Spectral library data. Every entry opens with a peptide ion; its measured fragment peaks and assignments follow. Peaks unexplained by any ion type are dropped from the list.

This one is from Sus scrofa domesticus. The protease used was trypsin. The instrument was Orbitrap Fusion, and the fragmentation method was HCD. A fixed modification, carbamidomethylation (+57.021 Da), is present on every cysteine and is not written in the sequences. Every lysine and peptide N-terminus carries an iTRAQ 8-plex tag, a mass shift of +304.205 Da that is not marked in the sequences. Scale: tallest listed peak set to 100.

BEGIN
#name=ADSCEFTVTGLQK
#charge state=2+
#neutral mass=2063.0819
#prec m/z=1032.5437
|| mass/charge || RA || Annotation ||
|| 348.250 || 6 || a1+ ||
|| 376.245 || 58 || b1+ ||
|| 451.313 || 47 || y1+ ||
|| 491.272 || 100 || b2+ ||
|| 561.363 || 5 || y2-H2O+ ||
|| 562.346 || 14 || y2-NH3+ ||
|| 578.304 || 15 || b3+ ||
|| 579.377 || 14 || y2+ ||
|| 692.458 || 7 || y3+ ||
|| 710.344 || 10 || a4+ ||
|| 720.321 || 4 || b4-H2O+ ||
|| 738.335 || 15 || b4+ ||
|| 749.479 || 22 || y4+ ||
|| 839.384 || 13 || a5+ ||
|| 850.524 || 26 || y5+ ||
|| 867.378 || 47 || b5+ ||
|| 949.599 || 10 || y6+ ||
|| 986.448 || 12 || a6+ ||
|| 1014.445 || 35 || b6+ ||
|| 1050.645 || 8 || y7+ ||
|| 1087.503 || 6 || a7+ ||
|| 1097.484 || 28 || b7-H2O+ ||
|| 1115.493 || 28 || b7+ ||
|| 1196.553 || 13 || b8-H2O+ ||
|| 1214.567 || 17 || b8+ ||
|| 1297.592 || 6 || b9-H2O+ ||
|| 1315.609 || 7 || b9+ ||
|| 1354.629 || 5 || b10-H2O+ ||
|| 1372.628 || 10 || b10+ ||
|| 1485.721 || 7 || b11+ ||
|| 1573.802 || 6 || y11+ ||
|| 1613.759 || 6 || b12+ ||
END
Estimated confidence: secure

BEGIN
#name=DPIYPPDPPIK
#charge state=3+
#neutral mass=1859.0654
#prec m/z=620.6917
|| mass/charge || RA || Annotation ||
|| 136.076 || 38 || Imm-Y ||
|| 183.149 || 11 || int(PI-CO) ||
|| 211.144 || 6 || int(PI) ||
|| 213.087 || 8 || int(PD) ||
|| 310.140 || 37 || int(PPD) ||
|| 331.230 || 19 || y3++ ||
|| 379.755 || 51 || y4++ ||
|| 420.235 || 100 || b1+ ||
|| 451.314 || 56 || y1+ ||
|| 517.288 || 21 || b2+ ||
|| 534.323 || 20 || y7++ ||
|| 564.398 || 11 || y2+ ||
|| 602.378 || 15 || a3+ ||
|| 630.372 || 38 || b3+ ||
|| 661.454 || 25 || y3+ ||
|| 758.505 || 49 || y4+ ||
|| 765.446 || 10 || a4+ ||
|| 793.436 || 17 || b4+ ||
END
Estimated confidence: secure

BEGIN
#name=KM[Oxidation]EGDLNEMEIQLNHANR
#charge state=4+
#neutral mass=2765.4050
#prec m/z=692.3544
|| mass/charge || RA || Annotation ||
|| 110.072 || 25 || Imm-H ||
|| 175.119 || 29 || y1+ ||
|| 242.150 || 12 || int(IQ) ||
|| 244.093 || 11 || int(NE) ||
|| 249.133 || 16 || y4++ ||
|| 252.109 || 11 || int(NH) ||
|| 261.091 || 15 || int(EM) ||
|| 289.162 || 14 || y2+ ||
|| 360.199 || 36 || y3+ ||
|| 418.214 || 17 || y7-NH3++ ||
|| 497.258 || 42 || y4+ ||
|| 507.298 || 11 || b3++ ||
|| 611.301 || 78 || y5+ ||
|| 649.862 || 30 || b6++ ||
|| 706.883 || 69 || b7++ ||
|| 724.387 || 78 || y6+ ||
|| 762.897 || 12 || b8-NH3++ ||
|| 771.404 || 100 || b8++ ||
|| 835.418 || 31 || y7-NH3+ ||
|| 852.445 || 79 || y7+ ||
|| 901.445 || 35 || b10++ ||
|| 948.504 || 11 || y8-NH3+ ||
|| 965.530 || 39 || y8+ ||
|| 1077.545 || 11 || y9-NH3+ ||
|| 1094.573 || 29 || y9+ ||
|| 1225.611 || 11 || y10+ ||
END
Estimated confidence: secure

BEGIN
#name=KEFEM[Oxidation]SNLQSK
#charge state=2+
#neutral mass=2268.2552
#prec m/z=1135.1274
|| mass/charge || RA || Annotation ||
|| 305.207 || 43 || tag ion ||
|| 451.313 || 58 || y1+ ||
|| 538.346 || 56 || y2+ ||
|| 649.379 || 13 || y3-NH3+ ||
|| 666.407 || 17 || y3+ ||
|| 709.515 || 13 || a1+ ||
|| 737.504 || 68 || b1+ ||
|| 745.885 || 16 || b7++ ||
|| 779.482 || 15 || y4+ ||
|| 838.553 || 9 || a2+ ||
|| 866.552 || 42 || b2+ ||
|| 893.524 || 12 || y5+ ||
|| 980.558 || 15 || y6+ ||
|| 985.619 || 14 || a3+ ||
|| 1013.607 || 16 || b3+ ||
|| 1063.599 || 11 || y7-CH4SO+ ||
|| 1103.131 || 100 || parent-CH4SO++ ||
|| 1114.668 || 13 || a4+ ||
|| 1127.613 || 9 || y7+ ||
|| 1142.663 || 25 || b4+ ||
|| 1225.696 || 12 || b5-CH4SO+ ||
|| 1339.707 || 13 || y9-CH4SO+ ||
END
Estimated confidence: secure

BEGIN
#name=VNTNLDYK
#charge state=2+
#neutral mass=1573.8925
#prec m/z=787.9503
|| mass/charge || RA || Annotation ||
|| 136.076 || 12 || Imm-Y ||
|| 376.282 || 23 || a1+ ||
|| 404.276 || 100 || b1+ ||
|| 451.313 || 48 || y1+ ||
|| 518.320 || 41 || b2+ ||
|| 591.372 || 6 || a3+ ||
|| 601.356 || 6 || b3-H2O+ ||
|| 614.377 || 61 || y2+ ||
|| 619.369 || 14 || b3+ ||
|| 705.414 || 6 || a4+ ||
|| 729.404 || 17 || y3+ ||
|| 733.410 || 38 || b4+ ||
|| 779.437 || 7 || parent-NH3++ ||
|| 818.505 || 8 || a5+ ||
|| 842.487 || 8 || y4+ ||
|| 846.497 || 17 || b5+ ||
|| 944.497 || 10 || b6-NH3+ ||
|| 956.535 || 7 || y5+ ||
|| 961.521 || 49 || b6+ ||
|| 1057.579 || 6 || y6+ ||
|| 1124.588 || 11 || b7+ ||
|| 1154.596 || 5 || y7-NH3+ ||
|| 1171.622 || 16 || y7+ ||
END
Estimated confidence: secure